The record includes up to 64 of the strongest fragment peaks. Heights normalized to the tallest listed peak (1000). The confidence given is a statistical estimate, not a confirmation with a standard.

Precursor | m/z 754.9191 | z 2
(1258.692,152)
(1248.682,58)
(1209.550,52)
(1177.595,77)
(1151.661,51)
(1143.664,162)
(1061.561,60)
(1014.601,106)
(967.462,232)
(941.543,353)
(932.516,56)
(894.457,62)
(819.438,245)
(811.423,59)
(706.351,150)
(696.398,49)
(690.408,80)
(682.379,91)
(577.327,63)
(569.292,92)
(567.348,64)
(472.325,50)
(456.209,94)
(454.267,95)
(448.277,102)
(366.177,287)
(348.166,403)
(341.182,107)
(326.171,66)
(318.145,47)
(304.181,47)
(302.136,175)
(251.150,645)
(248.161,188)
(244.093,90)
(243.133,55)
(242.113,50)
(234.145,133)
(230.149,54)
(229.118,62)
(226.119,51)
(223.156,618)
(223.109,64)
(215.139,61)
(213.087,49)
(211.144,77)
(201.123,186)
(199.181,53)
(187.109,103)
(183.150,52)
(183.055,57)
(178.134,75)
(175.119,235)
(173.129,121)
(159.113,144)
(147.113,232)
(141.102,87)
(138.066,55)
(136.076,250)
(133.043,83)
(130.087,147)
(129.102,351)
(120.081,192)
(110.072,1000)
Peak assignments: {"y(1) +K": 147.113, "y(2) +T": 248.161, "y(4) +TV": 448.277, "y(5) +E": 577.327, "y(6) +L": 690.408, "y(11)": 1143.664, "y(12) +D": 1258.692, "b(2) +HL": 251.150, "b(3) +D": 366.177, "b(7)": 706.351, "b(8) +I": 819.438, "b(9) +L": 932.516, "b(10) +E": 1061.561, "y(1)-H2O": 129.102, "y(1)-NH3": 130.087, "y(2)-H2O": 230.149, "b(3)-H2O": 348.166, "a(2)": 223.156, "internal-TV-CO": 173.129, "internal-TV": 201.123, "internal-DP": 213.087, "internal-LE-CO": 215.139, "internal-LD": 229.118, "internal-PSG": 242.113, "internal-LE": 243.133, "internal-LDP": 326.171, "internal-PSGV": 341.182, "internal-PSGVI": 454.267, "internal-PSGVIL": 567.348, "imm(H)": 110.072}
Candidates, best first:
#1 HLDPSGVILETVTK (confident, 99%)
Elemental formula: C67H113N17O22; Cleavages seen: 8 of 13

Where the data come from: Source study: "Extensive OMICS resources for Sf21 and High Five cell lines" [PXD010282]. The study's record names Spodoptera frugiperda and Trichoplusia ni. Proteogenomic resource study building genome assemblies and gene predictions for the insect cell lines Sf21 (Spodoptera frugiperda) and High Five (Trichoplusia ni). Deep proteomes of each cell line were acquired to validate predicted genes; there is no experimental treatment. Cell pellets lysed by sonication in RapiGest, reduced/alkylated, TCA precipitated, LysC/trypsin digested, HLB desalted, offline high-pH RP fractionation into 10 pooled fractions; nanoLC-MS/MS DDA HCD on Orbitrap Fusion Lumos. Sample conditions: strain: Sf21; material: cells; extract: tryptic peptides, high pH reversed-phase prefractionated; method: MaxQuant Andromeda peak list, HCD FTMS. Proteins were cut into peptides with trypsin. Where isotope peaks gave a fragment's charge, it was converted to its singly charged m/z.